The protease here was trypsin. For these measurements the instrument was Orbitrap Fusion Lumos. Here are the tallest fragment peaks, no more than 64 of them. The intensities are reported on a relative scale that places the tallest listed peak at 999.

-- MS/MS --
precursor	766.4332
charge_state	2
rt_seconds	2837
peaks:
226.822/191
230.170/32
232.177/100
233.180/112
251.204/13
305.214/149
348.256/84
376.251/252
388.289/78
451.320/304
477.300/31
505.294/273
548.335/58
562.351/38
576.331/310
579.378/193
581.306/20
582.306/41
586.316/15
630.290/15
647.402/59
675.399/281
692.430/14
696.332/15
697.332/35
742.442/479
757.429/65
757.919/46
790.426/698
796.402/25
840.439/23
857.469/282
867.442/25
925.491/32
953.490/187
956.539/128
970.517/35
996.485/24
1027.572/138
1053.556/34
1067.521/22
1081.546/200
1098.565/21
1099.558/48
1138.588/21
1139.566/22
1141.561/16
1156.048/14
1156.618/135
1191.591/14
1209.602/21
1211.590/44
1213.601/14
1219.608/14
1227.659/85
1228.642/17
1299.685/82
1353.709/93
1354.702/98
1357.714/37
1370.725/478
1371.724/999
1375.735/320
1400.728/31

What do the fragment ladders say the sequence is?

Precursor m/z 766.4332, charge 2+, neutral mass 1530.852 Da.

y series, read from the C-terminus, starting from water plus a proton (19.018):
y1 451.320: +432.302 = K(+304.21)
y2 579.378: +128.058 = Q
y3 742.442: +163.064 = Y
y4 857.469: +115.027 = D
y5 956.539: +99.070 = V
y6 1027.572: +71.033 = A
y7 1156.618: +129.046 = E
The last y ion falls 375.24 short of MH+, which corresponds to A with the terminal +304.21

b ladder, starting at 1.007 for a proton, read from the N-terminus:
b1 376.251: +375.244 = A with the terminal +304.21
b2 505.294: +129.043 = E
b3 576.331: +71.037 = A
b4 675.399: +99.068 = V
b5 790.426: +115.027 = D
b6 953.490: +163.064 = Y
b7 1081.546: +128.056 = Q
Delta (MH+ - H2O - last b): 432.30 = K(+304.21)

The matched peptide is (+304.21)-AEAVDYQK(+304.21), calculated mass 1530.854 Da.

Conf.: 0.99
Marked peaks: 305.214: cleaved tag, 348.256: a1+, 376.251: b1+, 451.320: y1+, 477.300: a2+, 505.294: b2+, 548.335: a3+, 562.351: y2-NH3+, 576.331: b3+, 579.378: y2+, 647.402: a4+, 675.399: b4+, 742.442: y3+, 757.429: prec-H2O++, 757.919: prec-NH3++, 790.426: b5+, 840.439: y4-NH3+, 857.469: y4+, 925.491: a6+, 953.490: b6+, 956.539: y5+, 1027.572: y6+, 1053.556: a7+, 1081.546: b7+, 1156.618: y7+